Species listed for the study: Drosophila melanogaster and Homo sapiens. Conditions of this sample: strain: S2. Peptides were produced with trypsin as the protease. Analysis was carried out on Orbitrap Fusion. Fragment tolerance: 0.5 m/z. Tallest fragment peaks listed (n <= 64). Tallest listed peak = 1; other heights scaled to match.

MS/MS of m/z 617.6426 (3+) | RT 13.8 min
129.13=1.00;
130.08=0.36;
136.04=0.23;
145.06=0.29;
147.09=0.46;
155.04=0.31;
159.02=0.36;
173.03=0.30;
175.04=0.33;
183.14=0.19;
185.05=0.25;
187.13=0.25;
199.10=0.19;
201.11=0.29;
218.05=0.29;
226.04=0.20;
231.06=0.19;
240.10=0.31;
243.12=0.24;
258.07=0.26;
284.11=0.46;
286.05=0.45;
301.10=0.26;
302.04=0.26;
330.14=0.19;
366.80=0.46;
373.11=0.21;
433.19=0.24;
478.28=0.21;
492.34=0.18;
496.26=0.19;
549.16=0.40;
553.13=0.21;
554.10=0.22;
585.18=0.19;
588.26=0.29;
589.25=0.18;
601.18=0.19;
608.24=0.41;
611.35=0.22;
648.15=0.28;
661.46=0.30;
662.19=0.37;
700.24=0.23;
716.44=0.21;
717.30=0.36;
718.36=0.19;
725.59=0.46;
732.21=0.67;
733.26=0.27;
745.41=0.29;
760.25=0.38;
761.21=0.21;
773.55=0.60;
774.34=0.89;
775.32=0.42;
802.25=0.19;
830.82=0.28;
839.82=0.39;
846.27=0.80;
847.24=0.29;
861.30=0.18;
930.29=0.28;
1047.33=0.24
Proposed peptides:
  ATEVQFSNKPTVSN[Deamidated]EAK - 0.90
Modifications: deamidation on N14 | Theoretical neutral mass: 1849.9058 Da | Mass error: +0.1 ppm | Explained intensity: 26% | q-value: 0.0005 | Neutral mass: 1849.906 Da | Order not fixed by the main ion series: A1-T2, E3-V4, S7-K9, P10-T11, S13-E15
Assignments: y(8) at 846.27 | y(1) at 147.09 | y(13)^2+ at 725.59 | y(5) at 549.16 | y(15)^2+ at 839.82 | y(12)^2+ at 662.19 | b(2)-H2O at 155.04 | b(2) at 173.03 | y(2) at 218.05 | y(11)^2+ at 588.26 | a(2) at 145.06 | y(8) isotope at 847.24 | y(2)-NH3 or b(4)^2+ at 201.11 | y(6) at 648.15 | a(4) at 373.11